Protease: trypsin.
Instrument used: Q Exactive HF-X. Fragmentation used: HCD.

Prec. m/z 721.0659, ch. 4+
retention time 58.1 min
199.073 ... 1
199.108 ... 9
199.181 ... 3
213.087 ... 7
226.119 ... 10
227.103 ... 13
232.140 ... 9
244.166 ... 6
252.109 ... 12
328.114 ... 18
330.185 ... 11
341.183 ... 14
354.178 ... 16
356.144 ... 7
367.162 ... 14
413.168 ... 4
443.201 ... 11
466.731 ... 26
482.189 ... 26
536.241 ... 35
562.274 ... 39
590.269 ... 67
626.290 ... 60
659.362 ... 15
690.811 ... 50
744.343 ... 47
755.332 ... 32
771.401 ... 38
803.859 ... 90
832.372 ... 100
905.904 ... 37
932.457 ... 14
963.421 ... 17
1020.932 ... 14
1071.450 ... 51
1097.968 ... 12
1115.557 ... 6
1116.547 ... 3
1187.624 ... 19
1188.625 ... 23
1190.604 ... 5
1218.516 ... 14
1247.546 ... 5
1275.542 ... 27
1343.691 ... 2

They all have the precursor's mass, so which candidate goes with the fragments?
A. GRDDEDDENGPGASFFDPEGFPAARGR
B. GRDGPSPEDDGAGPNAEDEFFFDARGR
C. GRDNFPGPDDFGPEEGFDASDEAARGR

Best fit: C
Counting the matched b and y ions gives 1 for A, 1 for B and 21 for C.

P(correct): 99%
Assigned peaks:
y(2)	232.140
y(6)	659.362
y(6)++	330.185
y(9)	932.457
y(9)++	466.731
y(12)++	626.290
y(13)++	690.811
y(14)++	755.332
y(15)++	803.859
y(15)+++	536.241
y(16)++	832.372
y(17)++	905.904
y(18)++	963.421
y(19)++	1020.932
y(21)++	1097.968
b(4)	443.201
b(5)	590.269
b(7)	744.343
b(10)	1071.450
b(11)	1218.516
b(12)	1275.542
a(5)	562.274
a(12)	1247.546
PE-CO internal	199.108
PD internal	213.087
PE internal	227.103
PDD internal	328.114
PEE internal	356.144
PGPD internal	367.162
GPEE internal	413.168
PGPDD internal	482.189